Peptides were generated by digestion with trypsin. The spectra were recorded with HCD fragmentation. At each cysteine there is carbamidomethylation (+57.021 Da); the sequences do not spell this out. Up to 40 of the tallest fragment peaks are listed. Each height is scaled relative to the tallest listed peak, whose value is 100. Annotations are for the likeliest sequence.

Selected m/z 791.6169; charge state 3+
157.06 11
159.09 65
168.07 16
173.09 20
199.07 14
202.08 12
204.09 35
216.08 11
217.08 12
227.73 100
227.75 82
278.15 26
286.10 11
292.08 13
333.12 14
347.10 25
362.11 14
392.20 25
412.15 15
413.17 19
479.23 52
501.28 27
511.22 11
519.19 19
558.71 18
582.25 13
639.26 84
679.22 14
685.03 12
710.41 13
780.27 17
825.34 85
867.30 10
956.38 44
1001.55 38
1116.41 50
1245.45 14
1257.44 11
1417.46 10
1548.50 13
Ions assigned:
y2	278.15
y3	392.20
y4	479.23
y5	639.26
y6	825.34
y6++	413.17
y7	956.38
y8	1116.41
y8++	558.71
y9	1245.45
b2	173.09
b3	333.12
b5	519.19
b6	679.22
b7	780.27
b8	867.30
b12	1257.44
b13	1417.46
b14	1548.50
internal-SE-H2O	199.07
internal-SN	202.08
internal-SE	217.08
internal-CM	292.08
internal-CGE	347.10
internal-CSN	362.11
immonium W	159.09
Hits:
#1 TACGECTSSSSECMWCSNMK | very high, 99%
Chemical formula: C89H141N27O37S6
Theoretical neutral mass: 2371.8306 Da
Observed mass: 2371.829 Da
Order not fixed by the main ion series: T1-A2, G4-E5, M19-K20